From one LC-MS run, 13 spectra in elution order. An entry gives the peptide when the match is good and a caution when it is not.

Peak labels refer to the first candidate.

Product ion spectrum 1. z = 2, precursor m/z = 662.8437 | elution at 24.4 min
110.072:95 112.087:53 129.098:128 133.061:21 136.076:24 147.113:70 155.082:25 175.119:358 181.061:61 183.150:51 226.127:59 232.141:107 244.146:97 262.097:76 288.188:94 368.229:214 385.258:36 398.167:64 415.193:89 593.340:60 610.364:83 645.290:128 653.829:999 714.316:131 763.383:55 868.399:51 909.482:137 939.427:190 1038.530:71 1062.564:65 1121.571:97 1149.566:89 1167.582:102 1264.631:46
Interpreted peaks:
- y1, 175.12
- y3, 385.26
- y6, 610.36
- y10, 909.48
- y11, 1038.53
- y12, 1167.58
- b3, 415.19
- b7, 714.32
- b9, 868.40
- b10, 939.43
- b12, 1149.57
- y3-NH3, 368.23
- y6-NH3, 593.34
- b3-NH3, 398.17
- a12, 1121.57
- precursor-NH3^2, 653.83
- PG internal, 155.08
- R-NH3 immonium, 112.09
Putative peptide: REEGGGQPGAPLR via the M+1 peak (99%)

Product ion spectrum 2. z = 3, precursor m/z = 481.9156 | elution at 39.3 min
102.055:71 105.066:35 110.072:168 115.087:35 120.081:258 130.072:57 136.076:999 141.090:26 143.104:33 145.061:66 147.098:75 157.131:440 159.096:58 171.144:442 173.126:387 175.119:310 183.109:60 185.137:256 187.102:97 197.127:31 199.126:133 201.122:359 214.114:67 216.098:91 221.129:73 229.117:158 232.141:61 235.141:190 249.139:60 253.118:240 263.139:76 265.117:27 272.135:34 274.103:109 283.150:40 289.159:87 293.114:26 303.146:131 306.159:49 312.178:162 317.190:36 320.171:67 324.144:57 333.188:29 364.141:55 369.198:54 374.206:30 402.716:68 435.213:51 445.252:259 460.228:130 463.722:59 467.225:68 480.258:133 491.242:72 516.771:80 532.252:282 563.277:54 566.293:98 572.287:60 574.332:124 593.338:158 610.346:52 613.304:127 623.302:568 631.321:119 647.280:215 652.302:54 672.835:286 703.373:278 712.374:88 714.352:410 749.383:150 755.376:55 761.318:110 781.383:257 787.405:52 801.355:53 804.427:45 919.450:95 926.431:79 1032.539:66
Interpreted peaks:
- y1, 175.12
- y2, 232.14
- y3, 289.16
- y5, 445.25
- y8, 714.35
- y10, 926.43
- y10^2, 463.72
- y12^2, 623.30
- y13^2, 672.84
- b7, 787.41
- y3-NH3, 272.14
- b6-H2O, 712.37
- b9-H2O^2, 491.24
- YRPN(deam) internal, 532.25
- Y immonium, 136.08
Putative peptide: VVYRPN(deam)GPDGVGGR (98%)

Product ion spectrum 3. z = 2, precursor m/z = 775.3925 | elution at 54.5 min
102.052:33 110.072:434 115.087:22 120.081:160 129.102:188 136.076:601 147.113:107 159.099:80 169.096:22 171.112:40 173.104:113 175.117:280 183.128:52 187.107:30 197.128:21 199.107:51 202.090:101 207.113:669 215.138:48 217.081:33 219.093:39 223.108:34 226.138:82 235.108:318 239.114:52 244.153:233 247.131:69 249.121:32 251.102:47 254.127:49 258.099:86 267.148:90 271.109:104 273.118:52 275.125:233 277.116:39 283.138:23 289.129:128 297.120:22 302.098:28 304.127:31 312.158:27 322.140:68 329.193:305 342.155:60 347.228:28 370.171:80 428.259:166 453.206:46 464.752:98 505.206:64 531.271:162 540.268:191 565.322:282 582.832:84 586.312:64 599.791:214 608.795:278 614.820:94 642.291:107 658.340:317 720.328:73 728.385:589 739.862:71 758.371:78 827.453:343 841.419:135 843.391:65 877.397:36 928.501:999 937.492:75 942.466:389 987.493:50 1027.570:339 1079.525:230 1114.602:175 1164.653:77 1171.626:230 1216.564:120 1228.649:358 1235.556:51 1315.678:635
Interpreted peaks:
- y1, 175.12
- y3, 329.19
- y4, 428.26
- y5, 565.32
- y6, 728.39
- y7, 827.45
- y8, 928.50
- y8^2, 464.75
- y9, 1027.57
- y10, 1114.60
- y11, 1171.63
- y11^2, 586.31
- y12, 1228.65
- y12^2, 614.82
- y13, 1315.68
- y13^2, 658.34
- b2, 235.11
- b3, 322.14
- b3-H2O, 304.13
- b6-H2O, 505.21
- a2, 207.11
- SV-H2O internal, 169.10
- SV internal, 187.11
- YS-CO internal, 223.11
- YS internal, 251.10
- H immonium, 110.07
- Y immonium, 136.08
Putative peptide: AYSGGSVTVYHVGPR (99%)

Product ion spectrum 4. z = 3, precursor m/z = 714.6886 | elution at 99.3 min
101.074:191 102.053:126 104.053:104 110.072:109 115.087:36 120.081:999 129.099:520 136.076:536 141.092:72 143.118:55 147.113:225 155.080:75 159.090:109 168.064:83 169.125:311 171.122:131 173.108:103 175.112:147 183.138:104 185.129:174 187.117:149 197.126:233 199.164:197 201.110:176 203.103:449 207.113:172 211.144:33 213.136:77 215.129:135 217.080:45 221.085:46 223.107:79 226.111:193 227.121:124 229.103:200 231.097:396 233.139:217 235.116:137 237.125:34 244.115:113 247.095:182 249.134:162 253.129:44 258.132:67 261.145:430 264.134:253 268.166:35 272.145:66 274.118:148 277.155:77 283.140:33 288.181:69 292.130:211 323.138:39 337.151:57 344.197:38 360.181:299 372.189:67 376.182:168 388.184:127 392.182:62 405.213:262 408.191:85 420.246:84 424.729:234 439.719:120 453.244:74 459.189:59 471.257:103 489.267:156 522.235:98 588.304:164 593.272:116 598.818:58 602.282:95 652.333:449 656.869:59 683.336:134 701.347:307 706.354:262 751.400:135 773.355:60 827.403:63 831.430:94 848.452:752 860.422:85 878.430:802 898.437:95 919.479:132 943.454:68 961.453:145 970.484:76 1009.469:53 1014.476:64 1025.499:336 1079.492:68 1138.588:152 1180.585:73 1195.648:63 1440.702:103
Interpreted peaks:
- y1, 147.11
- y3, 376.18
- y4, 489.27
- y5, 652.33
- y6, 751.40
- y7, 848.45
- y7^2, 424.73
- y8, 919.48
- y10, 1180.59
- y12, 1440.70
- b2, 231.10
- b5, 602.28
- b6, 701.35
- b8, 961.45
- y4-H2O, 471.26
- y7-NH3, 831.43
- b6-H2O, 683.34
- b8-H2O, 943.45
- a2, 203.10
- APV internal, 268.17
- NAP internal, 283.14
- ENK internal, 372.19
- YLD internal, 392.18
- PYF internal, 408.19
- PYFN internal, 522.24
- PVYLD internal, 588.30
- PYFNA internal, 593.27
- F immonium, 120.08
- Y immonium, 136.08
Putative peptide: TEENKVPYFNAPVYLDNK via the M+1 peak (98%)

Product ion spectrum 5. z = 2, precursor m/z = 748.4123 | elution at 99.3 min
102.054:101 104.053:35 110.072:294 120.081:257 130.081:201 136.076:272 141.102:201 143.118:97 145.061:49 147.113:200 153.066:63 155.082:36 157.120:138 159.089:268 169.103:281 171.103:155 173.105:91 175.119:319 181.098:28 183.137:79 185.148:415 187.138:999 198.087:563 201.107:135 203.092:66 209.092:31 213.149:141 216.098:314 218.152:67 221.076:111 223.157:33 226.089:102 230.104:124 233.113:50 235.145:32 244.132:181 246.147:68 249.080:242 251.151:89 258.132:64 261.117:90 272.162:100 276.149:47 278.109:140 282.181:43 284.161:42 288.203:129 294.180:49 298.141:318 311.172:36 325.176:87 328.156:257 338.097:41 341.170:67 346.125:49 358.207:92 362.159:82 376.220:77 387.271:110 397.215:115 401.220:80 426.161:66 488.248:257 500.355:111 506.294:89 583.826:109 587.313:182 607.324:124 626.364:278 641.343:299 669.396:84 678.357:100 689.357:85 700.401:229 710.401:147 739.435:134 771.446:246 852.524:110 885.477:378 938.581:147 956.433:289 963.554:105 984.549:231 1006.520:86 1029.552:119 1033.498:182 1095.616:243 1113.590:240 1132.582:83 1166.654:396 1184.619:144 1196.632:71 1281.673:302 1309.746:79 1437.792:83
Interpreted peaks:
- y1, 147.11
- y3, 376.22
- y5, 626.36
- y6, 739.44
- y7, 852.52
- y9, 1095.62
- y10, 1166.65
- y10^2, 583.83
- y13, 1437.79
- b2, 145.06
- b3, 216.10
- b10, 1006.52
- y3-H2O, 358.21
- y8-NH3, 963.55
- y13-H2O^2, 710.40
- b3-H2O, 198.09
- b4-H2O, 311.17
- SAL internal, 272.16
- H immonium, 110.07
Putative peptide: GSALADQLLHLQTK via the M+1 peak (90%)

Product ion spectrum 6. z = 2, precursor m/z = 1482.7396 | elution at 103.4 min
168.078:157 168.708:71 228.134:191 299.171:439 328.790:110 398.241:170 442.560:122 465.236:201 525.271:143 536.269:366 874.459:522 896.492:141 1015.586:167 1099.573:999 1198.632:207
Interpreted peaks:
- y5, 465.24
- y6, 536.27
- y10, 874.46
- y12, 1099.57
- y13, 1198.63
- b2, 228.13
- b3, 299.17
- b4, 398.24
Putative peptide: QVAVPSGTTVSTASFSEDVPQPAAVASSGSK via the M+2 peak (90%)

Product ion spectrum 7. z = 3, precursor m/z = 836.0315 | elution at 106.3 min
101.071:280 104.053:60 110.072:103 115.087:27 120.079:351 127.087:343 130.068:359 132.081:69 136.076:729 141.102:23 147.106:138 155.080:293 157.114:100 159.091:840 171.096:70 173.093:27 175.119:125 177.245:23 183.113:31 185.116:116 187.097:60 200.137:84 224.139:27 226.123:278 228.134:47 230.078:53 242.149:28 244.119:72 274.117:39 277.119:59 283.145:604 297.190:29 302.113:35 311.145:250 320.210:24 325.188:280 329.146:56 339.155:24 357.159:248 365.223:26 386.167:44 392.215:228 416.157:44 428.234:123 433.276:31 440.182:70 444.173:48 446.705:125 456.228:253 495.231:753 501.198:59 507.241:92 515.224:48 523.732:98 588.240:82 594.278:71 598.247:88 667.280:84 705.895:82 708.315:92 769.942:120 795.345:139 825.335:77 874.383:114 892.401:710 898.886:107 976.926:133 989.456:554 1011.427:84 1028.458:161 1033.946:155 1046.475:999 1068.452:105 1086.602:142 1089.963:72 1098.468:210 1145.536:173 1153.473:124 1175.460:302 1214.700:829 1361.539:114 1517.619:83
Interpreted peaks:
- y4, 392.22
- y5, 507.24
- y6, 594.28
- y7, 708.32
- y8, 795.35
- y9, 892.40
- y9^2, 446.71
- y10, 989.46
- y10^2, 495.23
- y11, 1046.48
- y11^2, 523.73
- y12, 1145.54
- y17^2, 898.89
- y19^2, 976.93
- y20^2, 1033.95
- y21^2, 1098.47
- b2, 311.15
- b3, 440.18
- b7, 825.34
- b10, 1175.46
- b11, 1361.54
- b13, 1517.62
- y9-H2O, 874.38
- y11-H2O, 1028.46
- y11-NH3^2, 515.22
- y21-NH3^2, 1089.96
- a2, 283.15
- GP-CO internal, 127.09
- GP internal, 155.08
- FE internal, 277.12
- DVN internal, 329.15
- NGVD internal, 386.17
- PPSNSD internal, 598.25
- F immonium, 120.08
- Y immonium, 136.08
- W immonium, 159.09
Putative peptide: YFENGVDVNDWVGPPSNSDGSTK + a sodium ion in place of a proton (+21.982 Da) (site open) (90%)

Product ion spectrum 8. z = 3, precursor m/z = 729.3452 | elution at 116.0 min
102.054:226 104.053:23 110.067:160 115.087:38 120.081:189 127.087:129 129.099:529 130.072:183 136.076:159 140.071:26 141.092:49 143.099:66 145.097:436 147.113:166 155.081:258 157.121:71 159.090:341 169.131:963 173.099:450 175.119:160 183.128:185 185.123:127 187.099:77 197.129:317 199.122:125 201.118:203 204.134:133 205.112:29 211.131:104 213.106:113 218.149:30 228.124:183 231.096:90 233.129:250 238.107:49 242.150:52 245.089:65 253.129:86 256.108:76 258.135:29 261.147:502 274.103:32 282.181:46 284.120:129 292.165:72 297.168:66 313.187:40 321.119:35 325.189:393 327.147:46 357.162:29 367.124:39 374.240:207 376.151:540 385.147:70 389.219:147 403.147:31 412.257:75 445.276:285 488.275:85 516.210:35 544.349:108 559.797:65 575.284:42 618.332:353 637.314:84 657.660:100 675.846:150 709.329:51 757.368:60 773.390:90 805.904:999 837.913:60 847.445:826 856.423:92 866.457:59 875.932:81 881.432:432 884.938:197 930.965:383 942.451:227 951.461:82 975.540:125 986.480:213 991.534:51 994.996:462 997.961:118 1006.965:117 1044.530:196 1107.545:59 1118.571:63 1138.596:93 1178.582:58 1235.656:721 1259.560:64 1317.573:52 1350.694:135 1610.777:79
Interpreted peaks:
- y1, 175.12
- y4, 637.31
- y6, 847.45
- y7, 975.54
- y7^2, 488.28
- y8, 1138.60
- y9, 1235.66
- y9^2, 618.33
- y10, 1350.69
- y10^2, 675.85
- y11^2, 757.37
- y12^2, 805.90
- y13^2, 856.42
- y14^2, 884.94
- y15^2, 942.45
- y16^2, 1006.97
- y14-H2O^2, 875.93
- y16-H2O^2, 997.96
- b2-H2O, 155.08
- b3-H2O, 284.12
- a2, 145.10
- DGT internal, 274.10
- PYD internal, 376.15
- PYK internal, 389.22
- TEDG internal, 403.15
- E immonium, 102.05
- F immonium, 120.08
- Y immonium, 136.08
- W immonium, 159.09
Putative peptide: ATEDGTPYDPYKPLWFER via the M+1 peak (99%)

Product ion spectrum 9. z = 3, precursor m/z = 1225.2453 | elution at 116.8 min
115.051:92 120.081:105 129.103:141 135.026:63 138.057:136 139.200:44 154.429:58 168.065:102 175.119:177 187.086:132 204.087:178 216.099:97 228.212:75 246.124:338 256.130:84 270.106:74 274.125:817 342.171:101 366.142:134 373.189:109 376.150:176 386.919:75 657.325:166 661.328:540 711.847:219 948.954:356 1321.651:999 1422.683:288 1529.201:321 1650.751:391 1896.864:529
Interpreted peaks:
- y1, 175.12
- y11, 1321.65
- y11^2, 661.33
- y12, 1422.68
- y12^2, 711.85
- y16^2, 948.95
- y29^2, 1650.75
- b3, 373.19
- a2, 246.12
- SQ internal, 216.10
- PYD internal, 376.15
Putative peptide: SWVNQMESQTGEASKLPYDVTPEQALNHEEVR via the M+1 peak (60%); or something unlisted (40%)

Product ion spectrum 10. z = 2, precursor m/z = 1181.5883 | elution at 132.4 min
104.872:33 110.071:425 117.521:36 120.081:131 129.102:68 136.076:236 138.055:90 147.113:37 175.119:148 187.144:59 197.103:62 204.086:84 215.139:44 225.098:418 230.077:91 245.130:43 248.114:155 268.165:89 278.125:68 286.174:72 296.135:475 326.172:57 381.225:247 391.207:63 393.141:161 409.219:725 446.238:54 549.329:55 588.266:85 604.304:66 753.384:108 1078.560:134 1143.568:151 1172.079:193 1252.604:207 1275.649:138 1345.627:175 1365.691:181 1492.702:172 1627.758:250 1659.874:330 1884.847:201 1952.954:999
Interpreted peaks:
- y1, 175.12
- y4, 446.24
- y6, 604.30
- y10, 1078.56
- y12, 1252.60
- y13, 1365.69
- y18, 1952.95
- b2, 225.10
- b3, 296.14
- b4, 409.22
- b3-H2O, 278.13
- b4-H2O, 391.21
- a2, 197.10
- a4, 381.23
- precursor-H2O^2, 1172.08
- LT-CO internal, 187.14
- LT internal, 215.14
- PLD internal, 326.17
- PLDFD internal, 588.27
- H immonium, 110.07
- F immonium, 120.08
- Y immonium, 136.08
Putative peptide: HSAIPLDFDISSPLTYGTPSSR via the M+1 peak (90%)

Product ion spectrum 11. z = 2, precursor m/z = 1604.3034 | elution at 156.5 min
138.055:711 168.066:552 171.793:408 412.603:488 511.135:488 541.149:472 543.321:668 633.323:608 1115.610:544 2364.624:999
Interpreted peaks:
- y5, 543.32
- b5, 633.32
Putative peptide: KEEVFPYPEISNEELQEINQFVGPIEK via the M+2 peak (55%); or something unlisted (45%)

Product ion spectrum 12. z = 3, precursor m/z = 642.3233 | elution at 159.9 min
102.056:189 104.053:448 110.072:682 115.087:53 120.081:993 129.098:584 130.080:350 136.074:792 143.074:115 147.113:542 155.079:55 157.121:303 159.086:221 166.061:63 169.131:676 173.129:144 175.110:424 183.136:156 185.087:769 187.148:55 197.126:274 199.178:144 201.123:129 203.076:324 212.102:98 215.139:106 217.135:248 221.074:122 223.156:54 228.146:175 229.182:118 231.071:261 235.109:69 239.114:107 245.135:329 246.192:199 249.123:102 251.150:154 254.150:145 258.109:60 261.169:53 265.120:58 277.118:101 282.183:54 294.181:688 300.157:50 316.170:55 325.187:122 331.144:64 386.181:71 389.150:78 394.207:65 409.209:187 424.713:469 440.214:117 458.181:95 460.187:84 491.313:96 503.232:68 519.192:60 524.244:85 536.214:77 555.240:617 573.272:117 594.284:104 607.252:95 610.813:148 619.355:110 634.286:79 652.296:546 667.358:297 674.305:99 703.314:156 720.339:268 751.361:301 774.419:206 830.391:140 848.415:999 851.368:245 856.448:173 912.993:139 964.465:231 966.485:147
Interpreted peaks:
- y1, 147.11
- y2, 294.18
- y3, 409.21
- y6, 652.30
- y7, 751.36
- y8, 848.42
- y8^2, 424.71
- b3, 316.17
- b5, 573.27
- b6, 720.34
- b8, 964.47
- y6-H2O, 634.29
- b6-NH3, 703.31
- PVG internal, 254.15
- PVGA internal, 325.19
- AMQ internal, 331.14
- MQE internal, 389.15
- PVGAD internal, 440.21
- AMQE internal, 460.19
- PVGADN(deam) internal, 555.24
- E immonium, 102.06
- M immonium, 104.05
- F immonium, 120.08
Putative peptide: LAMQEFMILPVGADN(deam)FK (99%)

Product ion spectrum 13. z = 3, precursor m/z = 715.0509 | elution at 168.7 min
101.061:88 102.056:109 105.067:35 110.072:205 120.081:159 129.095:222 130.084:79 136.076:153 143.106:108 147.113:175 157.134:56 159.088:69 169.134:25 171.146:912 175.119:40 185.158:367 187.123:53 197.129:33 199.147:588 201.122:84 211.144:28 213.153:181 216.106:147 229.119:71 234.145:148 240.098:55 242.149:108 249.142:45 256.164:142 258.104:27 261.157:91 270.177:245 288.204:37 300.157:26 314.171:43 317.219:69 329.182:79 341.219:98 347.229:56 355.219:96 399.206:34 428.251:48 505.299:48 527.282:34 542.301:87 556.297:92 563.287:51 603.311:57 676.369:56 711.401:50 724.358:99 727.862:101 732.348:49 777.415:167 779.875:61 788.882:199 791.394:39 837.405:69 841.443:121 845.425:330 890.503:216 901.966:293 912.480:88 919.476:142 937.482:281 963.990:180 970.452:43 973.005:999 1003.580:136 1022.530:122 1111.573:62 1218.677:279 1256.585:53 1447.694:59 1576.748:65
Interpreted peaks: no ion series assigned
Putative peptide: unknown

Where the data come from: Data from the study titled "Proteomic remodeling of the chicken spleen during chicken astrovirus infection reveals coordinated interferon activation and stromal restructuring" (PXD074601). The sample material stems from Gallus gallus. Conditions of this sample: strain: specific-pathogen-free White Leghorn; material: spleen; time: 4 days post-infection. The digest was prepared with trypsin. Measurements were performed with Q Exactive as the instrument.